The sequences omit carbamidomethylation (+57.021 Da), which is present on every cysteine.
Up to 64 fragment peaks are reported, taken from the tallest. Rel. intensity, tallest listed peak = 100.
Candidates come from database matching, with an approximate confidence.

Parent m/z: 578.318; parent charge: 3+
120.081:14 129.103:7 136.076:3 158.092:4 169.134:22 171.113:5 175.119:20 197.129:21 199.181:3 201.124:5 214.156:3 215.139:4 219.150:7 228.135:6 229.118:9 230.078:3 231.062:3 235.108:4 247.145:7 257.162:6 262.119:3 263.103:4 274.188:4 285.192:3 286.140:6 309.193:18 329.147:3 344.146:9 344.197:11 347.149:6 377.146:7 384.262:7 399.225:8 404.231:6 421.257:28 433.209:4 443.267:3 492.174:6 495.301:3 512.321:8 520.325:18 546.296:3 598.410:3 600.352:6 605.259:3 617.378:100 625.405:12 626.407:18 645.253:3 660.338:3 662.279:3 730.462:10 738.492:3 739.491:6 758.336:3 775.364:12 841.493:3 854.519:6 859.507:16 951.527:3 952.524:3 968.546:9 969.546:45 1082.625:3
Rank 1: IGLDFNDVEIPVFVR (confidence 99%)
PTMs: none | Chemical formula: C81H125N19O23 | Calculated mass: 1731.9196 Da | Matched intensity: 71% | Backbone bonds with an ion: 12 of 14 | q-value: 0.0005 | Protein: Putative general secretion pathway protein D (NITMOv2_4575, A0A0K2GJ26) | Residues: 88-102 | Species: Nitrospira moscoviensis | Neutral mass: 1731.932 Da
Peak identities: 120.081 -> imm(F), 158.092 -> y1-NH3, 169.134 -> int(PV-CO), 171.113 -> b2, 175.119 -> y1, 197.129 -> int(PV), 201.124 -> int(LD-CO), 219.150 -> int(VF-CO), 229.118 -> int(LD), 230.078 -> int(ND), 235.108 -> int(DF-CO), 247.145 -> int(VF), 257.162 -> y2-NH3, 262.119 -> int(FN), 263.103 -> int(DF), 274.188 -> y2, 286.140 -> int(GLD), 309.193 -> y5++, 329.147 -> int(NDV), 344.146 -> int(DVE), 344.197 -> int(PVF), 377.146 -> int(DFN), 399.225 -> b4, 404.231 -> y3-NH3, 421.257 -> y3, 433.209 -> int(GLDF), 443.267 -> int(PVFV), 492.174 -> int(DFND), 520.325 -> y4, 546.296 -> b5, 600.352 -> y5-NH3, 617.378 -> y5, 660.338 -> b6, 730.462 -> y6, 758.336 -> b7-NH3, 775.364 -> b7, 841.493 -> y7-H2O, 859.507 -> y7

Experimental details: Source species: Nitrospira moscoviensis. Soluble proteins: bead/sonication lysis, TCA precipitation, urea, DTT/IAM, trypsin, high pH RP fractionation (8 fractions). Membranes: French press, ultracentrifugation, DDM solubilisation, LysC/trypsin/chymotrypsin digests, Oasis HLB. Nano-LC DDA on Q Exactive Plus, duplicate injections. Sample details: strain: M-1; genome: NZ_CP011801.1; material: cells; medium: NOB mineral salts medium with nitrite; setting: membrane bioreactor, steady state; extract: membrane protein fraction (DDM solubilised). Proteolytic enzyme: trypsin.